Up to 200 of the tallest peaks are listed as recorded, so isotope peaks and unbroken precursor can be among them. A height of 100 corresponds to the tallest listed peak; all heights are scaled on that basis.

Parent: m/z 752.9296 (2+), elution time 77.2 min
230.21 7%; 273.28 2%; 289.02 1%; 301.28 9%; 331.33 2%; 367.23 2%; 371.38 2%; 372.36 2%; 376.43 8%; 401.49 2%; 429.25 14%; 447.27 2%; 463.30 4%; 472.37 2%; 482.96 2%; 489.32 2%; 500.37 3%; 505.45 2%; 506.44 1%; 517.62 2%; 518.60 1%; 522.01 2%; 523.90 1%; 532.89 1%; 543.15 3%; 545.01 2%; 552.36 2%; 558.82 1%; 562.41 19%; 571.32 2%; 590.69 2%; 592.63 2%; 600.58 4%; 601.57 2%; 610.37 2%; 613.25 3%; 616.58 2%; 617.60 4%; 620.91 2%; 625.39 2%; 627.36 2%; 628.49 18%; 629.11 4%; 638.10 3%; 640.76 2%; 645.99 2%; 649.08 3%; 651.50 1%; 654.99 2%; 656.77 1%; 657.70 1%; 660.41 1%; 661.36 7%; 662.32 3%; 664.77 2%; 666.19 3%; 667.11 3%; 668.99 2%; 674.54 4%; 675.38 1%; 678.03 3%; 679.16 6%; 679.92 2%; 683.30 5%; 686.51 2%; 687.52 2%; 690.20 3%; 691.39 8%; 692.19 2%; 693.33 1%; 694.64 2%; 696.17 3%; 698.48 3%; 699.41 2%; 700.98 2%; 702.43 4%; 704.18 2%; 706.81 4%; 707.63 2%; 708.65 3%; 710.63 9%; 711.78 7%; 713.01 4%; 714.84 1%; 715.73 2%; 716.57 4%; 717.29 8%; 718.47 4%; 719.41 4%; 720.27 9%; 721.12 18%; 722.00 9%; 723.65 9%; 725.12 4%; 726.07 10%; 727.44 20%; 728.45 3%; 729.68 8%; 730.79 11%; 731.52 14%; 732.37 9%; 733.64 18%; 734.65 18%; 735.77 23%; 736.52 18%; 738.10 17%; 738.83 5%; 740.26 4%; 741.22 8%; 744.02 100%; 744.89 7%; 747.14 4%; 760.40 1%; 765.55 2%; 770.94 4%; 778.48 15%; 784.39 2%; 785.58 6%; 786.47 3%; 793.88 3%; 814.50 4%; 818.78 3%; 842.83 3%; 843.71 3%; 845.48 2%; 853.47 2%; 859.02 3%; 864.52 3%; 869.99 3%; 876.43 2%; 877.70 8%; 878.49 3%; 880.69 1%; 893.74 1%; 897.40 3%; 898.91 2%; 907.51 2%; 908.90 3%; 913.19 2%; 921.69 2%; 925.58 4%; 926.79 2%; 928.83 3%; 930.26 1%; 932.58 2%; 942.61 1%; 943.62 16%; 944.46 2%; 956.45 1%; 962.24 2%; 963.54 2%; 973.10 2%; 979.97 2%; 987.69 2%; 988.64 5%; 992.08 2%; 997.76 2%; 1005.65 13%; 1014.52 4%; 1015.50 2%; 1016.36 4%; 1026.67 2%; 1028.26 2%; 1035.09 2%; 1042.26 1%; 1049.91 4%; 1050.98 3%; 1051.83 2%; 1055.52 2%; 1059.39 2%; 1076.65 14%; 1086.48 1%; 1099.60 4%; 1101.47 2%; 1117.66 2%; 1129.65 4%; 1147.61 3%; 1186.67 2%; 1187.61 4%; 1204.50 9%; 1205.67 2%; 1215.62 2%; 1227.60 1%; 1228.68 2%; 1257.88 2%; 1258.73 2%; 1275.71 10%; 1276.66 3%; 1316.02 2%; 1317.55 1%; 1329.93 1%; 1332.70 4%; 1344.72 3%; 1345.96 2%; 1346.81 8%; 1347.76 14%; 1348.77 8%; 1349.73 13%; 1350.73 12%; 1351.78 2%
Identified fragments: y1 = 376.43, y2 = 562.41, y3 = 691.39, y4 = 778.48, y5 = 877.70, y6 = 1005.65, y7 = 1076.65, b1 = 301.28, b2 = 429.25, b3 = 500.37, b4 = 628.49, b5 = 727.44, b6 = 814.50, b7 = 943.62, b8 = 1129.65, b7-H2O = 925.58, prec-H2O²⁺ = 744.02, y3 M+1 = 692.19, b5 M+1 = 728.45, b7 M+1 = 944.46
Shortlist:
1) (+229.16)-AQAQVSEWK(+229.16) (prob. 0.99)
Chemical formula: C62[13C]8H111N15[15N]2O19; Precursor error: -0.3 ppm; Explained intensity: 29%; Bond coverage: 8 of 8; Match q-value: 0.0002; Measured neutral mass: 1503.845 Da

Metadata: The sample was sourced from Homo sapiens. Proteins were cut into peptides with trypsin. Note that the data were acquired on Orbitrap Fusion Lumos with CID fragmentation. Low-resolution MS/MS; allow 0.5 m/z on fragment masses.